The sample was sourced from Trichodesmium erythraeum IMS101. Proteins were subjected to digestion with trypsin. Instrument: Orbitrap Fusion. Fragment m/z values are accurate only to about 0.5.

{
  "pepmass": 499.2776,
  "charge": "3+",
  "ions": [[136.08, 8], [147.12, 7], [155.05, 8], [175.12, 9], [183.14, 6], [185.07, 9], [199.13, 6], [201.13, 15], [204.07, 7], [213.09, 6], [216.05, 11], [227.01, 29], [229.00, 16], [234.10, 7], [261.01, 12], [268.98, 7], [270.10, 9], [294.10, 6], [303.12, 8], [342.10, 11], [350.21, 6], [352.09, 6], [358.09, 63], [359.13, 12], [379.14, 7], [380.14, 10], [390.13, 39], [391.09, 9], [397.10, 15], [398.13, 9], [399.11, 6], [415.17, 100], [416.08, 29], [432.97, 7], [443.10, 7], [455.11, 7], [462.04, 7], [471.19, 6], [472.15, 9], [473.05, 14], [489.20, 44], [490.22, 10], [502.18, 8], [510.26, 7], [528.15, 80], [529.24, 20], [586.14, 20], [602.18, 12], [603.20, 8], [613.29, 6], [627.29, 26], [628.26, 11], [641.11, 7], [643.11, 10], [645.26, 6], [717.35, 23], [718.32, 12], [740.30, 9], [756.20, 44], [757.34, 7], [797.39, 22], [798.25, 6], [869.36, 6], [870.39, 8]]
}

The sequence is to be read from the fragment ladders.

For the precursor at m/z 499.2776 in charge state 3+, the neutral mass is 1494.811 Da.

Starting from water plus a proton (19.018), the y series reads from the C-terminus:
y1 147.12: +128.10 = K/Q
y2 204.07: +56.95 = G
y3 261.01: +56.94 = G
y4 358.09: +97.08 = P
y5 415.17: +57.08 = G
y6 528.15: +112.98 = L/I
y7 627.29: +99.14 = V
y8 740.30: +113.01 = L/I
y9 797.39: +57.09 = G
Subtracting the last y ion from MH+: 698.43 = an open gap

In the b series, reading runs from the N-terminus and begins at a proton (1.007):
b2 229.00: +227.99 = a gap (could be D + L/I, or E + V, or M + P, or N + N, in either order)
b4 455.11: +226.11 = a gap (could be E + P, or L/I + L/I, in either order)
b5 586.14: +131.03 = M
b7 756.20: +170.06 = a gap (could be A + V, or G + L/I, in either order)
b8 869.36: +113.16 = L/I

Between the cleavages of b 586.14 and y 797.39, by the precursor mass: 113.30 = L/I

The steps fix <227.99><226.11>MLGLVLGPGG(K/Q), where a mass stands for residues that they leave open. Leu and Ile weigh the same, so both are written L.

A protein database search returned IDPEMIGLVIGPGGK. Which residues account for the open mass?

Gap 227.99 -> ID (228.111)
Gap 226.11 -> PE (226.095)
Its calculated mass is 1494.812 Da, and the precursor gives 1494.811.

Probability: 99%
Identified fragments: y1 = 147.12 | y2 = 204.07 | b2 = 229.00 | y3 = 261.01 | y4 = 358.09 | y4 iso1 = 359.13 | y5-H2O = 397.10 | y5 = 415.17 | y5 iso1 = 416.08 | b4 = 455.11 | y6-H2O = 510.26 | y6 = 528.15 | y6 iso1 = 529.24 | b5 = 586.14 | y7 = 627.29 | y7 iso1 = 628.26 | y8 = 740.30 | b7 = 756.20 | b7 iso1 = 757.34 | y9 = 797.39 | y9 iso1 = 798.25 | b8 = 869.36